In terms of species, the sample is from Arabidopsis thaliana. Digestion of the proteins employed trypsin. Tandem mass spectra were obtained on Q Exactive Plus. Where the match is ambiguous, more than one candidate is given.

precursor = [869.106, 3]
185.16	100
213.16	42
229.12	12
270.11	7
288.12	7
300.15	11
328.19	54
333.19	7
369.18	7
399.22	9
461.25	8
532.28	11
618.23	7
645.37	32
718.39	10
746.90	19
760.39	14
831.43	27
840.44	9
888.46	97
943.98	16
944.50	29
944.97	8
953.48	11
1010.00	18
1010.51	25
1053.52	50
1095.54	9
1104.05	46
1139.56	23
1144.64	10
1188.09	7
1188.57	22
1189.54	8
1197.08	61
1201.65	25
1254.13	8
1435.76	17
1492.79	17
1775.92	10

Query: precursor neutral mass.
It comes to 2604.296 Da, via (m/z − 1.00728) × 3.

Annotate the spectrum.
a2+ 185.16 | b2+ 213.16 | LD internal 229.12 | DAT-H2O internal 270.11 | DAT internal 288.12 | LDA internal 300.15 | b3+ 328.19 | y3+ 333.19 | b4+ 399.22 | y4+ 461.25 | y5+ 532.28 | y6+ 645.37 | y14++ 718.39 | y15++ 746.90 | y7+ 760.39 | y8+ 831.43 | y17++ 888.46 | y18-H2O++ 943.98 | y19++ 1010.00 | y19++ isotope 1010.51 | y20++ 1053.52 | y21-NH3++ 1095.54 | y21++ 1104.05 | y22++ 1139.56 | y11+ 1144.64 | y23-NH3++ 1188.57 | y23++ 1197.08 | y12+ 1201.65 | y14+ 1435.76 | y15+ 1492.79 | y17+ 1775.92

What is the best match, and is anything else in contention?
VLDATSNEPWGPHGSLLADLAQASR (99%)

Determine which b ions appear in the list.
b2, b3 and b4.

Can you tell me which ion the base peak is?
m/z 185.16 corresponds to a2+, i.e. the first 2 residues (VL), charge 1+, minus CO.

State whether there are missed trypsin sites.
There are none.

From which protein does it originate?
Clathrin interactor EPSIN 2 (EPSIN2, Q67YI9), residues 30 to 54 (not unique: other genes encoding it, 1).